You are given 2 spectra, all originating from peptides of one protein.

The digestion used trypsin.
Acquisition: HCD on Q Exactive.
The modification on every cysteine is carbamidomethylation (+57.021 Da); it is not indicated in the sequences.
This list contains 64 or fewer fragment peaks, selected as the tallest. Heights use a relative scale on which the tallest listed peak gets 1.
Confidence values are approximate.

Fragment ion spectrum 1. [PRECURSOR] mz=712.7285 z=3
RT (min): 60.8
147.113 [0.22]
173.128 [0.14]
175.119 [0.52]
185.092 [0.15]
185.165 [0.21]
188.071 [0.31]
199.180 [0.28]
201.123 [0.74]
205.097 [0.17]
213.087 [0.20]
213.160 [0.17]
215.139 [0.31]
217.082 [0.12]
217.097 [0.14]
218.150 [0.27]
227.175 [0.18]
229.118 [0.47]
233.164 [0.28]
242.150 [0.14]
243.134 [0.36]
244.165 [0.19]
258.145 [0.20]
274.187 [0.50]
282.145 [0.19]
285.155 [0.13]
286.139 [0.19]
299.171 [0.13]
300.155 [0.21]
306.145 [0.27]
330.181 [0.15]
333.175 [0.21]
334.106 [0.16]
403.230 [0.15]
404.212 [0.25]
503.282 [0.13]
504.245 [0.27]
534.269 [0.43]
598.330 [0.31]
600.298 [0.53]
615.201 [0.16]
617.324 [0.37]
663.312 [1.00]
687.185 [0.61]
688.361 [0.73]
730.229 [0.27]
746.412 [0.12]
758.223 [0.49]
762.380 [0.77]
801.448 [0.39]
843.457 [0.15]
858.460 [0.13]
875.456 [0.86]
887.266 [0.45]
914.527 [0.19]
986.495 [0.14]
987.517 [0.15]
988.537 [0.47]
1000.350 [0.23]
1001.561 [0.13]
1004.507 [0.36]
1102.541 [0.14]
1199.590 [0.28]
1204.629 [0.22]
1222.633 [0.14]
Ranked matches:
1) KFIEN[Deamidated]LEIFSLLANVADAK (90%)
Ions assigned: 147.113 y1, 218.150 y2, 333.175 y3, 404.212 y4, 503.282 y5, 617.324 y6, 688.361 y7, 801.448 y8, 914.527 y9, 1001.561 y10, 746.412 b6, 875.456 b7, 988.537 b8, 1222.633 b10, 201.123 y2-NH3, 600.298 y6-NH3, 1204.629 b10-H2O, 858.460 b15-NH3²⁺, 285.155 internal ANV, 286.139 internal VAD, 299.171 internal LAN

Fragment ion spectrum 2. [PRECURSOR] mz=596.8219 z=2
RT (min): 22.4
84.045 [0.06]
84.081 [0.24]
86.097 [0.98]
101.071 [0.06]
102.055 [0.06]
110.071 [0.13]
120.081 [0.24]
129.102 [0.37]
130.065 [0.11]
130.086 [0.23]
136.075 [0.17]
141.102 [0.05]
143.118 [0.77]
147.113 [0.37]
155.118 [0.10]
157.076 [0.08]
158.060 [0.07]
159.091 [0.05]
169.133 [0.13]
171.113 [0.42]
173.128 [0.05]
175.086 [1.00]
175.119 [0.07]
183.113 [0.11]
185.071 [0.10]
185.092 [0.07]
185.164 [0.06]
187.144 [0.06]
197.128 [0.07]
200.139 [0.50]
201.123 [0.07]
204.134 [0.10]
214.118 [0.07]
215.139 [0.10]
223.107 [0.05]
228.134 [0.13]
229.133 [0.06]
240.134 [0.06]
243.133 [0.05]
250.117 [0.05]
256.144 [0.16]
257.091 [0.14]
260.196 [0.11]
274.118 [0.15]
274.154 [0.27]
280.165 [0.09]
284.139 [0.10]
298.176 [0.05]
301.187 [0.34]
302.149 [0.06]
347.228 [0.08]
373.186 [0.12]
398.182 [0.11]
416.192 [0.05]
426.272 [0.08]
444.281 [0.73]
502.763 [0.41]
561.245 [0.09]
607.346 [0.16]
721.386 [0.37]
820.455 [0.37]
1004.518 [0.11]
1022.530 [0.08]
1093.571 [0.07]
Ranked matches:
1) VAW[Oxidation]VNYPSLK (90%)
Ions assigned: 147.113 y1, 260.196 y2, 347.228 y3, 444.281 y4, 607.346 y5, 721.386 y6, 820.455 y7, 1022.530 y8, 1093.571 y9, 171.113 b2, 373.186 b3, 129.102 y1-H2O, 130.086 y1-NH3, 426.272 y4-H2O, 1004.518 y8-H2O, 502.763 y8-H2O²⁺, 143.118 a2, 173.128 internal SL-CO, 183.113 internal SL-H2O, 185.092 internal PS, 201.123 internal SL, 214.118 internal VN, 274.118 internal AW[Oxidation], 274.154 internal W[Oxidation]V-CO, 280.165 internal PSL-H2O, 298.176 internal PSL, 302.149 internal W[Oxidation]V, 416.192 internal W[Oxidation]VN, 84.081 immonium K-NH3, 86.097 immonium L/I, 136.075 immonium Y, 159.091 immonium W

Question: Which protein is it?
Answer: O-acetylhomoserine/O-acetylserine sulfhydrylase (Cthe_1842, A3DGI4, Acetivibrio thermocellus).

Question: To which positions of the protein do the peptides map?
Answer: VAWVNYPSLK (315-324), KFIENLEIFSLLANVADAK (357-375).

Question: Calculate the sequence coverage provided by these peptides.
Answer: The protein has 430 residues and they cover 29 of them (7%).